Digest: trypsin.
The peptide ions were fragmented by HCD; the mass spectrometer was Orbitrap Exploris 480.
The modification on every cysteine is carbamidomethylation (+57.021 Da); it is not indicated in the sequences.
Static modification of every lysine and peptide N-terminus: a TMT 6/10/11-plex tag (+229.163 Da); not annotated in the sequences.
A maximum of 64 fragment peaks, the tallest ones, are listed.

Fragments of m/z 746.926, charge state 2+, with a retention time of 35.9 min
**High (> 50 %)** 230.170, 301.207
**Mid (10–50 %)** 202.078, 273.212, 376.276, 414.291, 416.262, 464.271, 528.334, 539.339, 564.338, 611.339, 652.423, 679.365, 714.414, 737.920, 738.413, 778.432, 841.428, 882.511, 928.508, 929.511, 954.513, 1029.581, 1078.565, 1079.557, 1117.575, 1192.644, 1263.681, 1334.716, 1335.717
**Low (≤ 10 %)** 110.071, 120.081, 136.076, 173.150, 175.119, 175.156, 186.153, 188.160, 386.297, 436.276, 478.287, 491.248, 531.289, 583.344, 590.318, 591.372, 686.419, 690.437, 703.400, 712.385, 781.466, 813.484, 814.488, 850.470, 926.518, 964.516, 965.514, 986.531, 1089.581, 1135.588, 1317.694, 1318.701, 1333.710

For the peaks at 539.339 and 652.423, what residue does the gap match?
Peak-to-peak difference 113.084; matches leucine or isoleucine (L/I), residue mass 113.084.

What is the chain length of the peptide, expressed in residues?
8 residues long.

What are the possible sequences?
AYFTELYK (prob. 99%)

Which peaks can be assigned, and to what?
whole tag 230.170, b1+ 301.207, y1+ 376.276, b5+ 841.428, y7+ 1192.644, a1+ 273.212, b2+ 464.271, y2+ 539.339, b6+ 954.513, y3+ 652.423, y5+ 882.511, b7+ 1117.575, prec-NH3++ 738.413, b3+ 611.339, y6+ 1029.581, prec-H2O++ 737.920, b4+ 712.385, y4+ 781.466, a3+ 583.344, a2+ 436.276, imm. Y 136.076, imm. F 120.081, a7+ 1089.581, internal FTEL 491.248, a6+ 926.518

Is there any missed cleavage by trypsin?
Missed cleavages: none.

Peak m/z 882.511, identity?
mz=882.511; ion=y5+; description=the last 5 residues (TELYK), charge 1+

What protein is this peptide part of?
Beta-galactosidase (EU348_03995, A0A411DJD6, Chryseobacterium indologenes), residues 158 to 165.